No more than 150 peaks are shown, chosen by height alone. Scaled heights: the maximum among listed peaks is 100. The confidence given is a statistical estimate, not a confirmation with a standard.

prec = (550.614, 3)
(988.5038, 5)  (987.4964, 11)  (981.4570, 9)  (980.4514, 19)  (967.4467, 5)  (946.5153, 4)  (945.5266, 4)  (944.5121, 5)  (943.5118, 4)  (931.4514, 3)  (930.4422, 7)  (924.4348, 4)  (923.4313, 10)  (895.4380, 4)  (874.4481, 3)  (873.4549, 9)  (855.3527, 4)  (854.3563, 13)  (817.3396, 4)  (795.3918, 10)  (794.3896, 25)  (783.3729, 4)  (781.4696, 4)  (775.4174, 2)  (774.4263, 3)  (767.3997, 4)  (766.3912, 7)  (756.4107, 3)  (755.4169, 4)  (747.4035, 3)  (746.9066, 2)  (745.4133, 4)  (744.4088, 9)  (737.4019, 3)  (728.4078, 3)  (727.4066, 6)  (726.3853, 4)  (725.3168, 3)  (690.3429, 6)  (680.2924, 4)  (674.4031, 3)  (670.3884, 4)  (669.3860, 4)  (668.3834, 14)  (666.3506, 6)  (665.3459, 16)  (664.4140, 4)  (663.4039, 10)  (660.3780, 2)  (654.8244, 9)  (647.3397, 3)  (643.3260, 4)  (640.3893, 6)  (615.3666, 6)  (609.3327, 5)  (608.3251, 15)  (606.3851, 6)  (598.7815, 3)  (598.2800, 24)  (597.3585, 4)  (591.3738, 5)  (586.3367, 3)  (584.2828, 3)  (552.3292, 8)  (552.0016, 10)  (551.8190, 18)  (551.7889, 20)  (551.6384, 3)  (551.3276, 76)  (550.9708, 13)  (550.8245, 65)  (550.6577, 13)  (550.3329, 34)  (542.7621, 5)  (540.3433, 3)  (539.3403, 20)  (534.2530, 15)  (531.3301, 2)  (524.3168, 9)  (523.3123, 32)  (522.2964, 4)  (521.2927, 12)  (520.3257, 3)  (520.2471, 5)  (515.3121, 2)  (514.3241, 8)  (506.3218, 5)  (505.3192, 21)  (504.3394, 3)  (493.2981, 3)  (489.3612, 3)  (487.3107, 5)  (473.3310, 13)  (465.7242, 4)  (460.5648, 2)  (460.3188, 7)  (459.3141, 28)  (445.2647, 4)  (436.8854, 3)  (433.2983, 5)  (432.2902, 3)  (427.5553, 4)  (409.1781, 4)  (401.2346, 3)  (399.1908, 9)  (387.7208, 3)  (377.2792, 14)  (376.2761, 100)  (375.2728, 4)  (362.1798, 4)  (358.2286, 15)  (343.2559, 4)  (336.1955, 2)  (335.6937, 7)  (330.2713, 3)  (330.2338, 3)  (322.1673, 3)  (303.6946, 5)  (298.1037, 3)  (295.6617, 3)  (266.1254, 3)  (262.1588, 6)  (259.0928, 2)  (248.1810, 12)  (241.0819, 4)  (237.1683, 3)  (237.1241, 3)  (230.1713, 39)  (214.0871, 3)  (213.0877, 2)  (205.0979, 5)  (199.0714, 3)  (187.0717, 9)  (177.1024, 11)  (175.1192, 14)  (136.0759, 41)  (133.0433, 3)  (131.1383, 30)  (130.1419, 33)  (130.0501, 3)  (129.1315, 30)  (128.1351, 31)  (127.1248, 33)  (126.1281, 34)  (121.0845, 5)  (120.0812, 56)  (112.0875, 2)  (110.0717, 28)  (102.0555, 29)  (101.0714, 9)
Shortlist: {"(+229.16)-QYSGEEGFM(+15.99)K(+229.16)": "firm"}
Matched intensity: 49% | Bonds covered: 9 of 9 | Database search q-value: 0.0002 | Protein match: Unconventional myosin-Va (Myo5a, Q9QYF3) | Location: 1543-1552 | Organism: Rattus norvegicus | Order taken from the database: none
Marked peaks:
376.2761	y1+ +K(+229.16)
523.3123	y2+ +M(+15.99)
262.1588	y2++
335.6937	y3++ +F
727.4066	y4+ +G
358.2286	b1+ +(+229.16)-Q
521.2927	b2+ +Y
608.3251	b3+ +S
665.3459	b4+ +G
794.3896	b5+ +E
923.4313	b6+ +E
980.4514	b7+ +G
459.3141	y2-CH4SO+
606.3851	y3-CH4SO+
303.6946	y3-CH4SO++
663.4039	y4-CH4SO+
647.3397	b4-H2O+
330.2338	a1+
493.2981	a2+
766.3912	a5+
895.4380	a6+
101.0714	Imm-Q
102.0555	Imm-E
120.0812	Imm-F
136.0759	Imm-Y
230.1713	cleaved tag
126.1281	reporter
127.1248	reporter
128.1351	reporter
129.1315	reporter
130.1419	reporter
131.1383	reporter
121.0845	Imm-F M+1
336.1955	y3++ M+1
377.2792	y1+ M+1
460.3188	y2-CH4SO+ M+1
522.2964	b2+ M+1
524.3168	y2+ M+1
609.3327	b3+ M+1
666.3506	b4+ M+1
728.4078	y4+ M+1
767.3997	a5+ M+1
795.3918	b5+ M+1
924.4348	b6+ M+1
981.4570	b7+ M+1

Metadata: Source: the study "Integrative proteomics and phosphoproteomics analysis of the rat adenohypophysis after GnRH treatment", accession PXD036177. The sample was sourced from Rattus norvegicus. Sample conditions: material: adenohypophysis; multiplexed conditions: negative control and GnRH (gonadorelin) treated. Proteins were digested with trypsin. Spectra were acquired by HCD fragmentation; the instrument was Q Exactive HF.